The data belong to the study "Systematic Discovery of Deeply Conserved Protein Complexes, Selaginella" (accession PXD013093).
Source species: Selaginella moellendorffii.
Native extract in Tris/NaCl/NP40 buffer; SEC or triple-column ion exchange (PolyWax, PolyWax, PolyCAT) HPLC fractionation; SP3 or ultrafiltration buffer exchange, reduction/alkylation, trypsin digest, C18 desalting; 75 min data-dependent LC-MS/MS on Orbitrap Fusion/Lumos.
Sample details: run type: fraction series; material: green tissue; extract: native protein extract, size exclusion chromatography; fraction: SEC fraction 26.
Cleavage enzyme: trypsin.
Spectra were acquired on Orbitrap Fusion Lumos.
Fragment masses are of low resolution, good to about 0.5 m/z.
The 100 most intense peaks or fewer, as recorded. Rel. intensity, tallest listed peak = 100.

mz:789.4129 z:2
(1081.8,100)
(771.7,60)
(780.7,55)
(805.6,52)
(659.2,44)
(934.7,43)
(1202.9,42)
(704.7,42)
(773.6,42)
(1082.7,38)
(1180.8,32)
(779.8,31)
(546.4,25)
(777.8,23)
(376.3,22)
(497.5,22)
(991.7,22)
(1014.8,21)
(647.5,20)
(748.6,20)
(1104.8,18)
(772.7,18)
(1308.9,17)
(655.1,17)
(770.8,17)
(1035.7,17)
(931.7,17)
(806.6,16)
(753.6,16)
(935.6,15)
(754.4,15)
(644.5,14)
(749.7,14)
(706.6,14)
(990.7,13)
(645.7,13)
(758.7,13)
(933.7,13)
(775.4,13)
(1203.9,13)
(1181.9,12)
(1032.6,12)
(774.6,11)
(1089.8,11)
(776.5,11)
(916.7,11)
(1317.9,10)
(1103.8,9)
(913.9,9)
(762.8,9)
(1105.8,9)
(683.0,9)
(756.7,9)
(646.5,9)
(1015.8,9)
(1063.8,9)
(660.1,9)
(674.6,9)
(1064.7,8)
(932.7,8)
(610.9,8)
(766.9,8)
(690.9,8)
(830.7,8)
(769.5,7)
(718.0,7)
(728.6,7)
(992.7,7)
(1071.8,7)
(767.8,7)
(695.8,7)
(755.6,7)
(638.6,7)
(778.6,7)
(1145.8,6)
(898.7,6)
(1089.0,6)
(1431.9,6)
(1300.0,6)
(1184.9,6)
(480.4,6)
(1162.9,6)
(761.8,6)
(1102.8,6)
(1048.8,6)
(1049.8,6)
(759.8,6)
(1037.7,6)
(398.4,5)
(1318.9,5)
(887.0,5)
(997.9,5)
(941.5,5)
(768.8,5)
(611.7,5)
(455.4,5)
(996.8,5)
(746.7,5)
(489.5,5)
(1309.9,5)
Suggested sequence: AVVQVFEGTTGIDNK
Estimated probability: 99%
Modifications: none; Monoisotopic mass: 1576.8097 Da; Explained intensity: 56%; Bond coverage: 13 of 14; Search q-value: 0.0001; Stretches of unproven order: A1-V2
Explained peaks: y10 (1081.8); parent-H2O^2 (780.7); y8 (805.6); y9 (934.7); b12 (1202.9); y13^2 (704.7); b7 (773.6); y10 13C (1082.7); y11 (1180.8); y5 (546.4); y3 (376.3); b5 (497.5); b10-H2O (1014.8); y6 (647.5); y7 (748.6); y12 (1308.9); y12^2 (655.1); b9 (931.7); y8 13C (806.6); y9 13C (935.6); b6 (644.5); b12 13C (1203.9); y11 13C (1181.9); b10 (1032.6); b7 13C (774.6); b11 (1089.8); y9-H2O (916.7); b13 (1317.9); b7-NH3 (756.7); b10-H2O 13C (1015.8); b9 13C (932.7); b8 (830.7); b11-H2O (1071.8); b14 (1431.9); b13-H2O (1300.0); b12-H2O (1184.9); b5-NH3 (480.4); y11-H2O (1162.9); b4 (398.4); b13 13C (1318.9); y4 (489.5); y12 13C (1309.9)